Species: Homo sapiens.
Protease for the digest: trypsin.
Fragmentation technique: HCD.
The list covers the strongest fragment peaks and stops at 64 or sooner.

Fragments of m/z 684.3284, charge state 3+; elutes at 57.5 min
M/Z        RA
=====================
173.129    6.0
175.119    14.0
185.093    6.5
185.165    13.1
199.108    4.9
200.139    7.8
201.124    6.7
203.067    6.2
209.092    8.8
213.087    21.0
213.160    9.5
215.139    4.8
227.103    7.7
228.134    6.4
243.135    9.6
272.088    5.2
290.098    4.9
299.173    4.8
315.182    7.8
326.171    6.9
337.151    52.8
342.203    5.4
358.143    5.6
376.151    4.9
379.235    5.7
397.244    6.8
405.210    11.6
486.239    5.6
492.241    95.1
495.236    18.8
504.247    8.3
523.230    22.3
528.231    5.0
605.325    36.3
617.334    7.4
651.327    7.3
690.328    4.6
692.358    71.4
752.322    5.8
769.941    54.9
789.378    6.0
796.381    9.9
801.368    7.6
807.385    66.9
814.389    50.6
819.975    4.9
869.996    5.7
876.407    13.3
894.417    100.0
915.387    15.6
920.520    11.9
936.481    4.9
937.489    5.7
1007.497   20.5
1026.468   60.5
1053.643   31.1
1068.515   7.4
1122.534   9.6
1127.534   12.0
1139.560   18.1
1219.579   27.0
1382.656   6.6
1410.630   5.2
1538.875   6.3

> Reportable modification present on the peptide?
Negative.

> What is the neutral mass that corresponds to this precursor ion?
2049.963 Da, obtained as 3 × (m/z − 1.00728).

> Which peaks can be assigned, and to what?
y1 +R = 175.119; y3 +TE = 405.210; y4 +S = 492.241; y5 +I = 605.325; y6 +S = 692.358; y7 +D = 807.385; y8 +S = 894.417; y9 +I = 1007.497; y10 +D = 1122.534; y11 +P = 1219.579; y12 +Y = 1382.656; b2 +EP = 227.103; y7-H2O = 789.378; y8-H2O = 876.407; b2-H2O = 209.092; b3-H2O = 337.151; b4-H2O = 523.230; b5-H2O = 651.327; b6-H2O = 814.389; b8-H2O = 1026.468; b9-H2O = 1139.560; a2 = 199.108; internal IS-CO = 173.129; internal PD-CO = 185.093; internal IS = 201.124; internal SD = 203.067; internal PD = 213.087; internal SDS-H2O = 272.088; internal SDS = 290.098; internal WK = 315.182; internal PDI = 326.171; internal YPD = 376.151; internal KYPD = 504.247; internal PDISD = 528.231

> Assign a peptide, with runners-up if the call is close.
EPQWKYPDISDSISTER
Conf.: very strong, 99%